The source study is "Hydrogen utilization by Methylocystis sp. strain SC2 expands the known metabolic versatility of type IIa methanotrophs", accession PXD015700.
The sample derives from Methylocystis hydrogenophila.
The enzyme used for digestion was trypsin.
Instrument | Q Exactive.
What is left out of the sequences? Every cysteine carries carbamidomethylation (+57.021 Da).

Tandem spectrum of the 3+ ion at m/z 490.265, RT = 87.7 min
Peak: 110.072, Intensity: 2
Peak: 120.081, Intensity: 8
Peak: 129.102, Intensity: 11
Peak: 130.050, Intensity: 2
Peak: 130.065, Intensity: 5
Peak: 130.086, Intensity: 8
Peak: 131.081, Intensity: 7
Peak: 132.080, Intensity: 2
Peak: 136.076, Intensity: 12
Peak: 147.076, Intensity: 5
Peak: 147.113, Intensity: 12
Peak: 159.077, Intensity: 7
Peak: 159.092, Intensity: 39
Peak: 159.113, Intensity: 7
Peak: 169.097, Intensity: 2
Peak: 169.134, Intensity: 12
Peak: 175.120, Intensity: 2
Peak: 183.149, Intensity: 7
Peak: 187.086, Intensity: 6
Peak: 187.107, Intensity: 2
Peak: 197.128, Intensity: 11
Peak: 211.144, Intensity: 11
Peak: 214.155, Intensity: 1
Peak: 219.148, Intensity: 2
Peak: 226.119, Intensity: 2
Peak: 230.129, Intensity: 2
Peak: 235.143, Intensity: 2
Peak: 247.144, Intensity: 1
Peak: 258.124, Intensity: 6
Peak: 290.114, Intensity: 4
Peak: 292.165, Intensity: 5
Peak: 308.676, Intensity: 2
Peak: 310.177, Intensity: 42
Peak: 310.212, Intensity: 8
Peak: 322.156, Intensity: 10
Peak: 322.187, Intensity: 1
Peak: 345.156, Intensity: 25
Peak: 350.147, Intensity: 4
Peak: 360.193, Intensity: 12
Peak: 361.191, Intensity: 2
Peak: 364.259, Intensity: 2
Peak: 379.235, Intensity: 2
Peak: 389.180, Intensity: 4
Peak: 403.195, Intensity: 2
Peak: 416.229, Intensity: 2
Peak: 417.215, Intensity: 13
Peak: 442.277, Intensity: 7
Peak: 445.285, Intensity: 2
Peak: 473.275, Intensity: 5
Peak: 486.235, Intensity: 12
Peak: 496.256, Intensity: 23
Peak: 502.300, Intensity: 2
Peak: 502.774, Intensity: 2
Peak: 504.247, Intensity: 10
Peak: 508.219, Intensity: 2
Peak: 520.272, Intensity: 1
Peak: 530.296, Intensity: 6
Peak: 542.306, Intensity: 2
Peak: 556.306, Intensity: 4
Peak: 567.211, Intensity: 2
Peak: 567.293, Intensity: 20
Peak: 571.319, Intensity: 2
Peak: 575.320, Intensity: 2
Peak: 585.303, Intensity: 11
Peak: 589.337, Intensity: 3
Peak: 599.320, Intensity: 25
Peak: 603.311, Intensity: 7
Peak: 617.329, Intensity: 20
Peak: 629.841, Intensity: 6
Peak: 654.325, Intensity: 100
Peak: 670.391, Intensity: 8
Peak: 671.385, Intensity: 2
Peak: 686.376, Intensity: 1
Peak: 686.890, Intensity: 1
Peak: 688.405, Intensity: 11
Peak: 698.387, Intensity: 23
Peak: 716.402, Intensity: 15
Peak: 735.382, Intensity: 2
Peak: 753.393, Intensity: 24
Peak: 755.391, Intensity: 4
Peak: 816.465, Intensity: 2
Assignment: LPVYGSVVSAWYK (very high)
Molecular formula: C72H105N15O18 | Backbone bonds with an ion: 11 of 12 | Neutral mass: 1467.773 Da | Order not shown by the fragments: L1-P2
Peak identities:
y1-H2O+	129.10
y1-NH3+	130.09
internal-SA-CO	131.08
imm. Y	136.08
y2-NH3++	147.08
y1+	147.11
internal-SA	159.08
imm. W	159.09
internal-SV-CO	159.11
internal-SV-H2O	169.10
internal-PV-CO	169.13
a2+	183.15
internal-SV	187.11
internal-PV	197.13
b2+	211.14
internal-AW-CO	230.13
internal-AW	258.12
y2-H2O+	292.17
y2+	310.18
b3+	310.21
internal-WY-CO	322.16
internal-SAW	345.16
internal-WY	350.15
internal-PVY	360.19
internal-PVYG	417.22
a4+	445.29
b4+	473.28
y3+	496.26
a5+	502.30
internal-PVYGS	504.25
internal-SAWY	508.22
b5+	530.30
y4+	567.29
a6+	589.34
b6-H2O+	599.32
internal-PVYGSV	603.31
b6+	617.33
y5+	654.33
a7+	688.41
b7-H2O+	698.39
b7+	716.40
y6-H2O+	735.38
y6+	753.39